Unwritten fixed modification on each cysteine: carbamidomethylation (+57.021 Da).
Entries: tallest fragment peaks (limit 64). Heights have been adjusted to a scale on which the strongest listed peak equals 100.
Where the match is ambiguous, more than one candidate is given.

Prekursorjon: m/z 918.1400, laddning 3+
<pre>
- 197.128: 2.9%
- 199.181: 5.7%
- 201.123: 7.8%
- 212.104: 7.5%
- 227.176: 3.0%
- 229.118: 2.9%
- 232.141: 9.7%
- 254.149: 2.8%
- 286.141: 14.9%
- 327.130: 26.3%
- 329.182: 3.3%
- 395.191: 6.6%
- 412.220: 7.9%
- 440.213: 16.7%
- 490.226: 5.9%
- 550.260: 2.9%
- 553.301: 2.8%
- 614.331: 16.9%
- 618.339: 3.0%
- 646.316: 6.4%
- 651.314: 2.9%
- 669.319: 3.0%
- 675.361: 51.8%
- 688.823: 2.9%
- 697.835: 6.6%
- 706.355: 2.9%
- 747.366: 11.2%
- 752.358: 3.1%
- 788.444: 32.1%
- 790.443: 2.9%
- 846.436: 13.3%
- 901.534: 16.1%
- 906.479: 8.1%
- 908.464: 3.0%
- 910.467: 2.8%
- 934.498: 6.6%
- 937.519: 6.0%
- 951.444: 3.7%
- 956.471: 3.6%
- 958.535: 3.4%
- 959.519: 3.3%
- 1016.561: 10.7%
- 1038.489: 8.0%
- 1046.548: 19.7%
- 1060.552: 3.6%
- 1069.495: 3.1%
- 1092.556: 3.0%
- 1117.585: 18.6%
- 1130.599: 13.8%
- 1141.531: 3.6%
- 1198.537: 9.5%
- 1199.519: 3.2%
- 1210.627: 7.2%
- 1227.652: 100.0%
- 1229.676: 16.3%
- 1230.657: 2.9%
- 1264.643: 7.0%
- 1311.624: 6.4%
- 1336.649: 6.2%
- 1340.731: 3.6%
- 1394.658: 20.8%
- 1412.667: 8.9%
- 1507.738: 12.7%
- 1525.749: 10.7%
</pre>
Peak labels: 1227.652 (y11), 675.361 (y6), 788.444 (y7), 327.130 (int. PND), 1394.658 (b14-H2O), 1046.548 (y19-H2O 2+), 614.331 (y11 2+), 440.213 (int. IPND), 901.534 (y8), 286.141 (b3), 1130.599 (y10), 1507.738 (b15-H2O), 1016.561 (y9), 1525.749 (b15), 232.141 (y2), 1198.537 (b12), 1412.667 (b14), 201.123 (int. LD-CO), 212.104 (int. PN), 1210.627 (y11-NH3), 697.835 (b14-H2O 2+), 1311.624 (b13), 199.181 (int. LI-CO), 1340.731 (y12), 1069.495 (b11), 618.339 (y5), 227.176 (int. LI), 229.118 (int. LD), 553.301 (int. PNDLI)
Assignment: GLDASAQTTSHELTIPNDLIGCIIGR
Chance of being right: 99%
Modifications: only the fixed ones
Chemical formula: C116H194N34O41S
Calculated mass: 2751.3861 Da
Mass error: +4.4 ppm
Protein match: Poly(rC)-binding protein 2 (PCBP2, Q15366)
Taxon: Homo sapiens
Precursor neutral mass: 2751.398 Da
Stretches of unproven order: G1-D3, A4-H11, C22-I24, G25-R26

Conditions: The material is from Homo sapiens. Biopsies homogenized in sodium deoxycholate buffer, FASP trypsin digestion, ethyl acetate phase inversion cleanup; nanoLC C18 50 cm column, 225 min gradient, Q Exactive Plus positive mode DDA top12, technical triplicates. Experimental condition: material: colon mucosa biopsy (sigmoid); clinical group: ulcerative colitis (non-inflamed tissue); method: nanoLC C18, Q Exactive Plus, positive DDA, label-free. The experiment used HCD for fragmentation.